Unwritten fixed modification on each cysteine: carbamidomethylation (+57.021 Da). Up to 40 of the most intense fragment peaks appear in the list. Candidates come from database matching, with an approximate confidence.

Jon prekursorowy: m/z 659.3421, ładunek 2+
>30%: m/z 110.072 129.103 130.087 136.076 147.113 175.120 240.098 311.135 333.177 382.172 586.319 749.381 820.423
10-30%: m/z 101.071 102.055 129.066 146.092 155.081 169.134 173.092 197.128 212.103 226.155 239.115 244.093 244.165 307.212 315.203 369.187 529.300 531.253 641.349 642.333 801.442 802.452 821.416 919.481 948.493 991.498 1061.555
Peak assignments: 147.113 (y1) | 333.177 (y3) | 529.300 (y5) | 586.319 (y6) | 749.381 (y7) | 820.423 (y8) | 919.481 (y9) | 1061.555 (y11) | 129.103 (y1-H2O) | 130.087 (y1-NH3) | 239.115 (b2-H2O) | 240.098 (b2-NH3) | 311.135 (b3-NH3) | 382.172 (b4-NH3) | 101.071 (a1) | 155.081 (internal GP) | 169.134 (internal PV-CO) | 197.128 (internal PV) | 102.055 (imm(E)) | 136.076 (imm(Y))
Match: QQAAVAYGPVGEK (confidence 99%)
Formula: C58H92N16O19
Theoretical neutral mass: 1316.6725 Da
Precursor neutral mass: 1316.670 Da

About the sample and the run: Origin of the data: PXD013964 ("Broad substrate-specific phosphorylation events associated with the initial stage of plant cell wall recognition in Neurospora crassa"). The sample was prepared from Neurospora crassa. Sample conditions: strain: FGSC 2489; genotype: wild type; medium: Vogel's salts, pre-grown on 2% sucrose; treatment: D-galacturonic acid + L-rhamnose; dose: 1 mM each; time: 2 minute. Protein cleavage by trypsin. Source instrument: Q Exactive.